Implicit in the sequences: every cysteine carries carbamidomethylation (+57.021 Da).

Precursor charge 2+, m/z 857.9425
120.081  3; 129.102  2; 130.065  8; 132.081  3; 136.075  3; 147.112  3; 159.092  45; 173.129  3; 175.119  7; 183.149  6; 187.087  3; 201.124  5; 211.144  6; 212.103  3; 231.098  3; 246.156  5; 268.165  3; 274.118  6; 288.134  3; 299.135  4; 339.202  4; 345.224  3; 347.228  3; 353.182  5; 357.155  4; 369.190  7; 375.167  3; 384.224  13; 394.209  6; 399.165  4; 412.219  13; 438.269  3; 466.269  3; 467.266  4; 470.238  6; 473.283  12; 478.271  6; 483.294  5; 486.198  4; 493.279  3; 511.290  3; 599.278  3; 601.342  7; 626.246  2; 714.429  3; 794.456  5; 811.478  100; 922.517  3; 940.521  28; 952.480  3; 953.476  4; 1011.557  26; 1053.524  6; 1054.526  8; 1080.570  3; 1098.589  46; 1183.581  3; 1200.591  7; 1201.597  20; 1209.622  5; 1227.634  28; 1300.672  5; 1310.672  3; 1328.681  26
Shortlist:
#1 LSWTESAEPLQGAVAR (firm, 99%)
Formula: C75H119N21O25
Calculated monoisotopic mass: 1713.8686 Da
Share of listed intensity explained: 71%
Bonds covered: 13 of 15
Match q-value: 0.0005
Peptide ends: one end was not made by the enzyme
Order not shown by the fragments: L1-S2, G12-A13
Peak annotations: imm W at 159.092, a2+ at 173.129, y1+ at 175.119, internal PL-CO at 183.149, b2+ at 201.124, internal PL at 211.144, internal TE at 231.098, y2+ at 246.156, internal SW at 274.118, internal WT at 288.134, internal PLQ at 339.202, y3+ at 345.224, internal SWT-H2O at 357.155, b3-H2O+ at 369.190, internal SWT at 375.167, b4-H2O+ at 470.238, y5+ at 473.283, b5-H2O+ at 599.278, y6+ at 601.342, y7+ at 714.429, y8-NH3+ at 794.456, y8+ at 811.478, y9-H2O+ at 922.517, y9+ at 940.521, y10+ at 1011.557, y11-H2O+ at 1080.570, y11+ at 1098.589, y12-H2O+ at 1209.622, y12+ at 1227.634, y13-H2O+ at 1310.672, y13+ at 1328.681

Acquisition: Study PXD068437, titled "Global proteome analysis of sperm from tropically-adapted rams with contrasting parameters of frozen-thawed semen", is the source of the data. In terms of species, the sample is from Ovis aries. Protein cleavage by trypsin. Data were collected on Q Exactive Plus.